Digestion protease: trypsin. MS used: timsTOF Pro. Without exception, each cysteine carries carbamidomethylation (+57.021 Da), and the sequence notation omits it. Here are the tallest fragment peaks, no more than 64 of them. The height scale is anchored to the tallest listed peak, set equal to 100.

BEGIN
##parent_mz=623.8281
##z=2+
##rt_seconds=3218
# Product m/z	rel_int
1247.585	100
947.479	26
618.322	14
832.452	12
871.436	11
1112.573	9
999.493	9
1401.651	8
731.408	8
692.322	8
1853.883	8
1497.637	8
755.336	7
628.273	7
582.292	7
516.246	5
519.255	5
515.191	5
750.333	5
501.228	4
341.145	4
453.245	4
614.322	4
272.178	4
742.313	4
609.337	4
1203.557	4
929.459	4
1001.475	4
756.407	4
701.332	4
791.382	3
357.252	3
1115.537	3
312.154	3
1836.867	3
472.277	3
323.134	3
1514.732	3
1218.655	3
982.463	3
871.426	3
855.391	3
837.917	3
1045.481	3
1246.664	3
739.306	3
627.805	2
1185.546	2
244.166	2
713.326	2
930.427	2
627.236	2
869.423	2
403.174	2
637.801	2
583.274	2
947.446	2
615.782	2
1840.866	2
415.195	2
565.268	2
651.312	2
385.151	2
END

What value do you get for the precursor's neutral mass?
A neutral mass of 1245.642 Da follows from (m/z − 1.00728) × 2.

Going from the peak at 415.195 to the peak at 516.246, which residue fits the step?
The difference is 101.051, which corresponds to threonine (T), residue mass 101.048.

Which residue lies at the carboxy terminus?
Arginine, i.e. R.

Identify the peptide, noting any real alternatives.
1. LWDTIVQDTR 99%

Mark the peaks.
272.18: a2
415.20: b3
516.25: b4
519.26: y4
618.32: y5
731.41: y6
832.45: y7
929.46: y8-H2O
947.48: y8
1115.54: y9-H2O

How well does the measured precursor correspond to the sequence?
The calculated m/z is 623.8250, so the error is +5.0 ppm.

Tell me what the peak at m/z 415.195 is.
m/z 415.195 is labelled b3, which refers to the first 3 residues (LWD), charge 1+.

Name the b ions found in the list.
b3 and b4.

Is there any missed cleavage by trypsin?
The peptide contains none.